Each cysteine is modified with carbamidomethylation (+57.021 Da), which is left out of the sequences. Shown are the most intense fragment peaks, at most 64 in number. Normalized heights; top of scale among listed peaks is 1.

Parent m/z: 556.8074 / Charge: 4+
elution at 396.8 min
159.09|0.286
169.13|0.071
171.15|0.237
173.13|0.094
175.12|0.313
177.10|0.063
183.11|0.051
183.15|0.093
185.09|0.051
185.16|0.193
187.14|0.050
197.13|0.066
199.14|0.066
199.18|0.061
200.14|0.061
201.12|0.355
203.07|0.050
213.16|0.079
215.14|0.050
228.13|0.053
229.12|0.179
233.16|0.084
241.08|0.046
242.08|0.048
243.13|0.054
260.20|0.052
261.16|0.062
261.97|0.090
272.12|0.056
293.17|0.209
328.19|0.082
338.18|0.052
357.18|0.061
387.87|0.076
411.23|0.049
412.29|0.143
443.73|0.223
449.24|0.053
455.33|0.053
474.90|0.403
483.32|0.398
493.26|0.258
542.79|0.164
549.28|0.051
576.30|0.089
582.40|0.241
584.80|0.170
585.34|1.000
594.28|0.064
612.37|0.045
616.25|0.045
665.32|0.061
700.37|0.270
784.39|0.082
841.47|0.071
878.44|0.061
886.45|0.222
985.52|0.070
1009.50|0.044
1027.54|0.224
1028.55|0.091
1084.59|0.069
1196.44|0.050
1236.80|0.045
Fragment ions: {"175.12": "y1 +R", "585.34": "y5", "293.17": "y5++", "700.37": "y6 +D", "886.45": "y7 +W", "443.73": "y7++", "985.52": "y8 +V", "493.26": "y8++", "1084.59": "y9 +V", "542.79": "y9++", "412.29": "b4", "483.32": "b5 +A", "582.40": "b6 +V", "841.47": "b9 +GSD", "1027.54": "b11 +AD", "784.39": "y14-H2O++", "233.16": "b5-H2O++", "455.33": "a5", "171.15": "internal VV-CO", "185.16": "internal IV-CO", "199.14": "internal VV", "200.14": "internal AK", "201.12": "internal DI-CO", "203.07": "internal SD", "213.16": "internal IV", "228.13": "internal AVG", "229.12": "internal DI", "328.19": "internal DIV", "159.09": "imm. W"}
Rank 1: KGIIAVGSDADIVVWDPNAKR
Posterior probability: 0.99
Modified residues: none; Precursor error: -0.3 ppm; Observed mass: 2223.200 Da; Residues the ladder does not order: K1-I4, G7-D9, A10-D11, P17-K20

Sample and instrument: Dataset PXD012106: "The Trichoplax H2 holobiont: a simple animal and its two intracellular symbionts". The sample under study is from Trichoplax sp. H2. Recorded for this sample: material: whole animals. Proteolysis was carried out with trypsin. Fragmentation was carried out by HCD, with Q Exactive as the instrument.